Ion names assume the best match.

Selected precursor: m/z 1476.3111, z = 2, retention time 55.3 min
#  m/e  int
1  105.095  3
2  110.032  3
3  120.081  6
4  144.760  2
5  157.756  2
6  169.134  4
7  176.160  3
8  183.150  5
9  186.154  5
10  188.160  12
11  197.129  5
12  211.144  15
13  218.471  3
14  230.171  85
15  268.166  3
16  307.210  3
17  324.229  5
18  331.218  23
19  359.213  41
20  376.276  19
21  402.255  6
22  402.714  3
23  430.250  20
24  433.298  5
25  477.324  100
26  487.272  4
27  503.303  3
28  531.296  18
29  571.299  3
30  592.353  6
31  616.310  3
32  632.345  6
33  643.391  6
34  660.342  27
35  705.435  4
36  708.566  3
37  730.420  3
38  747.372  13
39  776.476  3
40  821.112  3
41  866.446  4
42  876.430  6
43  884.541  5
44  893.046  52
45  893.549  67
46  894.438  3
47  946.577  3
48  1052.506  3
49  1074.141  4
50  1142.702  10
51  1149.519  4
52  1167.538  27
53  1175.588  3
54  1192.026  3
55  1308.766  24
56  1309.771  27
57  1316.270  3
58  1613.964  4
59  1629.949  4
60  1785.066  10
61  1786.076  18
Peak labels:
y1+ +K[TMT6plex]: 376.28
y2+ +T: 477.32
y3+ +D: 592.35
y4+ +L: 705.44
y5+ +A: 776.48
y7+ +AV: 946.58
y9+ +PV: 1142.70
y14++: 893.05
b1+ +[TMT6plex]-E: 359.21
b2+ +A: 430.25
b3+ +T: 531.30
b4+ +E: 660.34
b5+ +S: 747.37
b6+ +F: 894.44
b8+ +AS: 1052.51
b9+ +D: 1167.54
y14-NH3++: 884.54
b6-H2O+: 876.43
b9-H2O+: 1149.52
a1+: 331.22
a2+: 402.26
a3+: 503.30
a4+: 632.35
a6+: 866.45
int. PV-CO: 169.13
int. PI-CO: 183.15
int. PV: 197.13
int. PI: 211.14
int. PVA: 268.17
int. PIL: 324.23
int. PILYR: 643.39
imm F: 120.08
whole tag: 230.17
y14++ 13C: 893.55
Sequences that fit:
* [TMT6plex]-EATESFASDPILYRPVAVALDTK[TMT6plex], probability 0.99
Chemical formula: C128[13C]8H217N29[15N]2O41; Monoisotopic mass: 2950.6057 Da; Share of listed intensity explained: 79%; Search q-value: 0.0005; Measured neutral mass: 2950.608 Da

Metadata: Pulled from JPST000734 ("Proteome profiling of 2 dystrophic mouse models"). Derived from Mus musculus. Experimental condition: strain: C57BL/6 background; material: tibialis anterior muscle; health: mixed: healthy and Duchenne muscular dystrophy models; time: 16 weeks of age; multiplexed genotypes: wild type, mdx, mdx52 (3 mice each); fraction: IEF fraction 34. Enzyme used for proteolysis: trypsin. Instrument = Q Exactive; fragmentation = HCD.